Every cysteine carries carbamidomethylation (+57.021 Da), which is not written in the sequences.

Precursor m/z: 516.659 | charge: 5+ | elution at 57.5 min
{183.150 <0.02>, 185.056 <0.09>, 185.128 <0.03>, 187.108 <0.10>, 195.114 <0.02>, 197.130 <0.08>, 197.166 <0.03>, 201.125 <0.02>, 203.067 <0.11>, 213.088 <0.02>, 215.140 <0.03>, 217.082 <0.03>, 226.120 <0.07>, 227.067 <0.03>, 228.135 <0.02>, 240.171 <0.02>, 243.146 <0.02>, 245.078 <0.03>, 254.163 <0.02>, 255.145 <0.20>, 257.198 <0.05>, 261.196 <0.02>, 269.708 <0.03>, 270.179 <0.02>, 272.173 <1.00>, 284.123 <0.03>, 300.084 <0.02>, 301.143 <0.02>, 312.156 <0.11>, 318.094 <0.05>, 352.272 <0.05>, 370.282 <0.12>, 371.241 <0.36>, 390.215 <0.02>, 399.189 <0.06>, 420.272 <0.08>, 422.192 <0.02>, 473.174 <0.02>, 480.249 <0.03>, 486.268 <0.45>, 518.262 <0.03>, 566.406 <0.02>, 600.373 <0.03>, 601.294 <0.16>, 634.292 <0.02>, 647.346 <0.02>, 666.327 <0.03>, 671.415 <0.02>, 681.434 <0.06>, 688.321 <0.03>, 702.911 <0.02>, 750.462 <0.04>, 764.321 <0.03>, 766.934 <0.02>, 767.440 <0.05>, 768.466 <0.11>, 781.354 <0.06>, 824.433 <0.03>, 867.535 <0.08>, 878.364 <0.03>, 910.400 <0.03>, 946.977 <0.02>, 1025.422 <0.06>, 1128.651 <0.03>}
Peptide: KKLPVDSVFNKFEDEDSDDVPR - confident
Modified residues: none | Molecular formula: C113H175N29O40 | Calculated monoisotopic mass: 2578.2551 Da | Matched intensity: 79% | Backbone bonds with an ion: 14 of 21 | Source protein: RNA-binding protein 25 (RBM25, P49756) | Residues: 687-708 | Organism: Homo sapiens | Precursor neutral mass: 2578.259 Da
Peak identities:
185.056: int(DS-H2O)
187.108: int(SV)
197.130: int(PV)
203.067: int(DS)
217.082: int(ED-CO)
227.067: int(ED-H2O)
240.171: b2-NH3
243.146: int(NK)
245.078: int(ED)
254.163: y2-H2O
255.145: y2-NH3
257.198: b2
272.173: y2
300.084: int(DSD-H2O)
312.156: int(PVD)
318.094: int(DSD)
352.272: b3-H2O
370.282: b3
371.241: y3
390.215: int(FNK)
399.189: int(PVDS)
486.268: y4
566.406: b5
601.294: y5
681.434: b6
688.321: y6
750.462: b7-H2O
766.934: b13^2
768.466: b7
824.433: b14^2
867.535: b8
1128.651: b10

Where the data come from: Sample species: Homo sapiens. Sample conditions: material: cultured colon cancer cells; method: Q Exactive LC-MS/MS. Cleavage enzyme: trypsin. The technique used to fragment the peptides was HCD.